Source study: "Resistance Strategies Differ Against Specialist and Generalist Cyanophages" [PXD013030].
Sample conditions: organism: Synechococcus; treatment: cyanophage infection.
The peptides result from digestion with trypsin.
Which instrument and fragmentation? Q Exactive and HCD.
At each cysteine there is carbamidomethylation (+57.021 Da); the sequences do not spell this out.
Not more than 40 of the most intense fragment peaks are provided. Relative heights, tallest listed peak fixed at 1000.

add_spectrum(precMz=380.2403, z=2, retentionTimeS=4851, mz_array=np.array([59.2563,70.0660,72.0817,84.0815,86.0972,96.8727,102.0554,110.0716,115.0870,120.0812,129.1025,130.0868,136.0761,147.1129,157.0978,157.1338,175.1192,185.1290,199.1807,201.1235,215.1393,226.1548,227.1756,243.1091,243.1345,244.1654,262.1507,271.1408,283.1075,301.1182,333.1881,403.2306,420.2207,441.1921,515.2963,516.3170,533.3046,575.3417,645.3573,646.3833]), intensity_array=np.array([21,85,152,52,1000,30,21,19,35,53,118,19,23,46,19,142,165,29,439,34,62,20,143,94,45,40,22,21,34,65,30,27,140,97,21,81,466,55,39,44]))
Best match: LILSASR - secure, 99%
Modifications: none; Theoretical neutral mass: 758.4650 Da; Explained intensity: 62%; Bond coverage: 6 of 6; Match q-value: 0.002
Peak labels:
imm(L/I) 86.0972
y5 533.3046
a2 199.1807
y1 175.1192
b2 227.1756
y4 420.2207
y6 646.3833
internal LS 201.1235
y3 333.1881
y2 262.1507
y5-H2O 515.2963